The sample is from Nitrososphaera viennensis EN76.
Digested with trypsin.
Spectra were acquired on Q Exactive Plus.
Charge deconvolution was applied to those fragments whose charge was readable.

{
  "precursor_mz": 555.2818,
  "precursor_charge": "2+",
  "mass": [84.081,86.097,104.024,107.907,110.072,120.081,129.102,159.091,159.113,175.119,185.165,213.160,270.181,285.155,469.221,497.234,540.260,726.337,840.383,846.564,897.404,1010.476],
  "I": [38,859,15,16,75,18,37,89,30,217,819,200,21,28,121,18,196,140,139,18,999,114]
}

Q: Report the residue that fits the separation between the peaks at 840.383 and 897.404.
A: A gap of 57.021 fits glycine (G), residue mass 57.021.

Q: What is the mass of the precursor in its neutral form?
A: From (m/z − 1.00728) × 2 we get 1108.549 Da.

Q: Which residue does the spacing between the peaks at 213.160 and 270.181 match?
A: Gap: 57.021 | Match: glycine (G) | Residue mass: 57.021

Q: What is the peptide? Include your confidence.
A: VLGNWAYMR
Assignment confidence: 99%

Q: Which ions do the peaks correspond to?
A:
* 86.097 = Imm-L/I
* 159.091 = Imm-W
* 175.119 = y1
* 185.165 = a2
* 213.160 = b2
* 270.181 = b3
* 285.155 = internal LGN
* 469.221 = y3
* 497.234 = y8-NH3^2+
* 540.260 = y4
* 726.337 = y5
* 840.383 = y6
* 897.404 = y7

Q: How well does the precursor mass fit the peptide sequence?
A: By calculation the m/z is 555.2817, which means an error of +0.2 ppm.

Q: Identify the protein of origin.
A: Putative ketosteroid isomerase-like protein (NVIE_001080, A0A060HFZ1), residues 78 to 86.

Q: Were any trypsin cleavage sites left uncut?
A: None present.

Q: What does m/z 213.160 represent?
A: At m/z 213.160: b2, corresponding to the first 2 residues (VL), charge 1+.